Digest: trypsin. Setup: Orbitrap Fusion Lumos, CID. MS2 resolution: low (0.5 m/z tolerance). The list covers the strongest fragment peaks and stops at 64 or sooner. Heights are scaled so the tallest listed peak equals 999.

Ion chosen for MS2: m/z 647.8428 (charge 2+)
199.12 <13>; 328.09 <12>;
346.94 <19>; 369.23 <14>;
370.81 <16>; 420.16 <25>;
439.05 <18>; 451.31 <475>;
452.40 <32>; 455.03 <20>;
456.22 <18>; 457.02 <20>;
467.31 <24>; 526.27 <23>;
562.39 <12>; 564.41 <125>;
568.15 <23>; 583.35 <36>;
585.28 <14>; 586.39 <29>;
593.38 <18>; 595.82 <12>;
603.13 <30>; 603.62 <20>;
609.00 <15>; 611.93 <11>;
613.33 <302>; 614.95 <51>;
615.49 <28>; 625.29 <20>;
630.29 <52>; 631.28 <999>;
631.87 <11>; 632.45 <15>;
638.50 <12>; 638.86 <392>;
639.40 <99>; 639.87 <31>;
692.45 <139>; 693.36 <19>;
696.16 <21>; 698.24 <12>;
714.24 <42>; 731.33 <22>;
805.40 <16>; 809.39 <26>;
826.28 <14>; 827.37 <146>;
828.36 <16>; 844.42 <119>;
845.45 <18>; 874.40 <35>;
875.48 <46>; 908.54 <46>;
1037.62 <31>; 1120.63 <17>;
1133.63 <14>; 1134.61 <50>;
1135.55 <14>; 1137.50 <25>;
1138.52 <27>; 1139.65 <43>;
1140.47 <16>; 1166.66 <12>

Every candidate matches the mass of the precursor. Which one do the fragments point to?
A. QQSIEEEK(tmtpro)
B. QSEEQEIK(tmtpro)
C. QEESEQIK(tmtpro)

C, that is, QEESEQIK(tmtpro). Matched ions (b and y): 7 for A, 7 for B and 11 for C.

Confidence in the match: 0.99
Peak identities: 451.31 y1, 452.40 y1 M+1, 564.41 y2, 603.13 b5, 638.86 parent-H2O 2+, 692.45 y3, 693.36 y3 M+1, 714.24 b6-NH3, 731.33 b6, 827.37 b7-NH3, 828.36 b7-NH3 M+1, 844.42 b7, 845.45 b7 M+1, 908.54 y5, 1037.62 y6